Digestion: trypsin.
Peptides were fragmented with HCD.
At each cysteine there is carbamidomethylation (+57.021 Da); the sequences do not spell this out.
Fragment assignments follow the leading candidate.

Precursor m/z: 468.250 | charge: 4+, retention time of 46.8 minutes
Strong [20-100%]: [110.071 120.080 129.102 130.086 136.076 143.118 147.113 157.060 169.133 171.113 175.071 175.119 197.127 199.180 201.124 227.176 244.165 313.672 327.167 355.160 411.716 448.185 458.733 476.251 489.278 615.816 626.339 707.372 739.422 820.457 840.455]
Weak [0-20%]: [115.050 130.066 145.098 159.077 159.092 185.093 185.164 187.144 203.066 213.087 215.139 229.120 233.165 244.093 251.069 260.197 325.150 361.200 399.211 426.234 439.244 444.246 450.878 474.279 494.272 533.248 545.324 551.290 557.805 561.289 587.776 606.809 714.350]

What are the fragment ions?
175.12,y(1)
489.28,y(5)
626.34,y(6)
313.67,y(6)(2+)
739.42,y(7)
494.27,y(9)(2+)
551.29,y(10)(2+)
615.82,y(11)(2+)
476.25,y(13)(3+)
171.11,b(2)
444.25,b(5)
606.81,y(11)-H2O(2+)
327.17,b(4)-H2O
426.23,b(5)-H2O
143.12,a(2)
110.07,immonium H
120.08,immonium F

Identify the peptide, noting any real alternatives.
VASSVPVENFTIHGGLSR
Estimated confidence: confident, 99%

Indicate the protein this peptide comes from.
2-oxoglutarate dehydrogenase complex component E1 (OGDH, Q02218, Homo sapiens), residues 620 to 637 (other genes whose proteins hold it: 1).

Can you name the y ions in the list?
y1, y5, y6, y7, y9, y10, y11 and y13.